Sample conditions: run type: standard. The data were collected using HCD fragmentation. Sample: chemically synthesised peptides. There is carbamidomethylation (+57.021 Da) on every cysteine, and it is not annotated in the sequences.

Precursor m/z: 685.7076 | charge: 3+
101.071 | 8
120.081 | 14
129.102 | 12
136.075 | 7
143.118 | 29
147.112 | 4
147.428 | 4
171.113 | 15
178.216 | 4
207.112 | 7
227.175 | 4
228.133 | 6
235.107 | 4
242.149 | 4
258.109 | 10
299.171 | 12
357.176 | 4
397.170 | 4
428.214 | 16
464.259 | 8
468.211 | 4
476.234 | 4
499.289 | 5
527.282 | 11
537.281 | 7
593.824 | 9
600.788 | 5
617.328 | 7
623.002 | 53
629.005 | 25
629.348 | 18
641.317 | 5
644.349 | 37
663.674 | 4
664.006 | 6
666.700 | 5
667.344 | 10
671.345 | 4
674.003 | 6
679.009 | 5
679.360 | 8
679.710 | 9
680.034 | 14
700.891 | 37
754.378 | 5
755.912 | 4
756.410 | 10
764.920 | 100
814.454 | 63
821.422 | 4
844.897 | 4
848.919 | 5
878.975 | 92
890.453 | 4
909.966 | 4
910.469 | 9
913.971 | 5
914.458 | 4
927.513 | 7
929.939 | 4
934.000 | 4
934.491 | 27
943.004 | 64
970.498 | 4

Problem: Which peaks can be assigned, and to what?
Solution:
y1 +K	147.112
y4 +AEE	476.234
y10++	537.281
y11++ +L	593.824
y12++ +T	644.349
y13++ +I	700.891
y14++ +Q	764.920
y15++ +V	814.454
y16++ +E	878.975
y17++ +Q	943.004
y17+++	629.005
y18+++ +L	666.700
b2 +GL	171.113
b3 +Q	299.171
b4 +E	428.214
b5 +V	527.282
y1-H2O	129.102
y8-NH3	914.458
y14-H2O++	755.912
y14-NH3++	756.410
y17-H2O++	934.000
y17-NH3++	934.491
a2	143.118
a5	499.289
prec-H2O+++	679.710
prec-NH3+++	680.034
internal VQ	228.133
internal LQ	242.149
internal QE	258.109
internal QEV	357.176
immonium Q	101.071

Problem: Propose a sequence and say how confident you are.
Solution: GLQEVQITLAARLGEAEEK
Reliability: confident, 99%